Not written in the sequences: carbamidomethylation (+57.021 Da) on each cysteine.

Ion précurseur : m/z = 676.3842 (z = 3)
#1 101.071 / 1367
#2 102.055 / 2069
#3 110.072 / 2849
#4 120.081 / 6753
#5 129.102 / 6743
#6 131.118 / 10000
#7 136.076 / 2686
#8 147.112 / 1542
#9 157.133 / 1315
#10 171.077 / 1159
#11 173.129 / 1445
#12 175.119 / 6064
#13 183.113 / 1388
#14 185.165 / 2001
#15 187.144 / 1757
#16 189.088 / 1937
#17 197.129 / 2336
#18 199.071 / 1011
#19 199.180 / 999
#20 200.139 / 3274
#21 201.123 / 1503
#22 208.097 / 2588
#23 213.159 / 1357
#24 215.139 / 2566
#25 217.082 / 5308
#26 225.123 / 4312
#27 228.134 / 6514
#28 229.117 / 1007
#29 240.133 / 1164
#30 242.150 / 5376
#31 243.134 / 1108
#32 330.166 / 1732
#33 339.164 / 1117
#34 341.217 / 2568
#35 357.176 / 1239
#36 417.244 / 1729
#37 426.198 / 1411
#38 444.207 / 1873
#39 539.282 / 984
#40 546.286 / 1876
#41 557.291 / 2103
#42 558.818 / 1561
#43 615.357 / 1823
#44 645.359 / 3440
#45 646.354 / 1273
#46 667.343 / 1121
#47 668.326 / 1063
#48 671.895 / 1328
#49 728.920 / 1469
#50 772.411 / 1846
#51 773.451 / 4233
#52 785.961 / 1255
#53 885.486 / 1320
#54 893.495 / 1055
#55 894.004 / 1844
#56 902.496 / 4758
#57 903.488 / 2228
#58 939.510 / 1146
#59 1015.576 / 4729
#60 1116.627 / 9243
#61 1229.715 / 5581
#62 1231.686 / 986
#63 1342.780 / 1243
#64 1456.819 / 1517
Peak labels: 175.119 = y1, 417.244 = y3, 546.286 = y4, 645.359 = y5, 773.451 = y6, 902.496 = y7, 1015.576 = y8, 1116.627 = y9, 558.818 = y9 2+, 1229.715 = y10, 615.357 = y10 2+, 1342.780 = y11, 671.895 = y11 2+, 1456.819 = y12, 728.920 = y12 2+, 893.495 = y15 2+, 242.150 = b2, 225.123 = b2-NH3, 667.343 = b6-H2O, 668.326 = b6-NH3, 330.166 = internal SEI, 339.164 = internal EIN-H2O, 341.217 = internal INL, 357.176 = internal EIN, 444.207 = internal SEIN, 101.071 = imm. Q, 102.055 = imm. E, 894.004 = y15 2+ M+1
Ranked matches:
1) LQSEINLLTLEKVELER: secure
Monoisotopic mass: 2026.1310 Da; Share of listed intensity explained: 47%; Bond coverage: 12 of 16; Protein match: Centrosomal protein of 120 kDa (CEP120, Q8N960); Position in protein: 816-832; Measured neutral mass: 2026.131 Da; Order not fixed by the main ion series: L1-Q2, S3-I5, L15-E16

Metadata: The sample was taken from Homo sapiens. Recorded for this sample: material: peripheral blood mononuclear cells; treatment: inflammatory stimulation plus dexamethasone; extract: nuclear proteins; method: Q Exactive LC-MS/MS. Digested with trypsin. The technique used to fragment the peptides was HCD.